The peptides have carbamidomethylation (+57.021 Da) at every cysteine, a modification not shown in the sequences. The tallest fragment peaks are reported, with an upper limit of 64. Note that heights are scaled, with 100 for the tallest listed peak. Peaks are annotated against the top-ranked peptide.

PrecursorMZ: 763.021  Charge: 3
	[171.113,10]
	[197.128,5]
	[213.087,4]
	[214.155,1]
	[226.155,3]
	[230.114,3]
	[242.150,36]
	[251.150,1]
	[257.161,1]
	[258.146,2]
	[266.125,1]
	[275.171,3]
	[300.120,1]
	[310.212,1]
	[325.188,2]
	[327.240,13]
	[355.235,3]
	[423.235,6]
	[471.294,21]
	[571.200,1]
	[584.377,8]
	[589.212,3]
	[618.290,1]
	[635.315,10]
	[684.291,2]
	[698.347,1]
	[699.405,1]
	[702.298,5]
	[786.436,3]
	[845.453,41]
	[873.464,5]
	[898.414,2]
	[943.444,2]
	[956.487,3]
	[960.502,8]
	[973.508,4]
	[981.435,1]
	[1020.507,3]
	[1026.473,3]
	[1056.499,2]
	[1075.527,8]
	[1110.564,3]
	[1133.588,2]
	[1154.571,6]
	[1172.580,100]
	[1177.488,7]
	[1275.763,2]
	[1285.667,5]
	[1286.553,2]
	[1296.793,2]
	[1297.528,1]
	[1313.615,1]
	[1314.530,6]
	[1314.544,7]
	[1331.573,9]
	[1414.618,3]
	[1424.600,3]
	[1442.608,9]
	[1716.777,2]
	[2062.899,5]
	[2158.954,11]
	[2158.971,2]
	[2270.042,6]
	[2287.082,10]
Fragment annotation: 423.235: y3 +FTR; 635.315: y5 +PD; 845.453: y7 +PL; 973.508: y8 +Q; 1110.564: y9 +H; 1716.777: y14; 2158.954: y18; 226.155: b2 +KP; 1177.488: b10; 1314.544: b11 +H; 1442.608: b12 +Q; 618.290: y5-NH3; 956.487: y8-NH3; 1297.528: b11-NH3; 1424.600: b12-H2O; 1286.553: a11; 1414.618: a12
Leading candidate: KPTEDMCLSDHQPLPDFTR (prob. 90%)
Mods: only the fixed ones
Theoretical neutral mass: 2286.0409 Da
Share of listed intensity explained: 26%
Bonds covered: 8 of 18
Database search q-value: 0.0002
Protein match: Bromodomain adjacent to zinc finger domain protein 2A (Baz2a, A0A1W2P6X9)
Residues: 814-832
Order not fixed by the main ion series: T3-D5, M6-D10, P13-L14, P15-D16, F17-R19

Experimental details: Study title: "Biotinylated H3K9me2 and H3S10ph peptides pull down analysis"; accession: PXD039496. The sample is from Mus musculus. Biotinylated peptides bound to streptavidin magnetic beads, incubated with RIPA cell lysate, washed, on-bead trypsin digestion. Recorded for this sample: strain: EGFP-SSC cell line; material: spermatogonial stem cell lysate; treatment: H3K9me2 peptide bait; time: 48 h differentiation co-culture; extract: biotin-streptavidin peptide pull-down, on-bead digest. Peptides were generated by digestion with trypsin. Instrument of acquisition: Orbitrap Fusion Lumos. Fragments with a clear isotope pattern were recalculated as singly charged ions.